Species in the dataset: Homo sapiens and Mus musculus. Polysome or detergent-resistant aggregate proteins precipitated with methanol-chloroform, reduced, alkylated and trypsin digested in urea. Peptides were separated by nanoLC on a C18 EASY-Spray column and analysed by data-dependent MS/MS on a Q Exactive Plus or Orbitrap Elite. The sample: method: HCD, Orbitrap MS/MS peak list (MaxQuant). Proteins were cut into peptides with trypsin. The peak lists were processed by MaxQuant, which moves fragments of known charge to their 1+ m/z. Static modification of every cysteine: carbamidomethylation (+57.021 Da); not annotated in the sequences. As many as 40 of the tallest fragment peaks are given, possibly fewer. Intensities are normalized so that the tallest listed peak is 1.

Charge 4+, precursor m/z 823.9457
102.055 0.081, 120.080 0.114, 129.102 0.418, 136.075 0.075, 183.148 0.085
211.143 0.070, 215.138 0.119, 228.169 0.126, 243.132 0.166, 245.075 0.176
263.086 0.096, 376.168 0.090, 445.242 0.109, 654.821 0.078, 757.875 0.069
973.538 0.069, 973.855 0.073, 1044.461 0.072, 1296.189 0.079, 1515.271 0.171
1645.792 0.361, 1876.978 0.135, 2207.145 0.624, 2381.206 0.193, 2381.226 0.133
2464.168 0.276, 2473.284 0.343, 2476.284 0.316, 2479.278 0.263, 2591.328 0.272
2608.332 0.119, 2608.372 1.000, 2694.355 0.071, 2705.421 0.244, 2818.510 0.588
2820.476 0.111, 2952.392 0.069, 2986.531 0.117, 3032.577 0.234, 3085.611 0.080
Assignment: VKPTLMTVRPPVPLPASSHPASTNEPIVLED
Conf.: 0.60
Lower-ranked matches: none of these (prob. 0.40)
Measured neutral mass: 3291.754 Da
Fragment matches: 102.055 = imm. E; 211.143 = b2-17; 228.169 = b2; 245.075 = y2-18; 263.086 = y2; 376.168 = y3; 445.242 = int(LMTV); 2591.328 = b25-17; 2608.372 = b25; 2705.421 = b26; 2818.510 = b27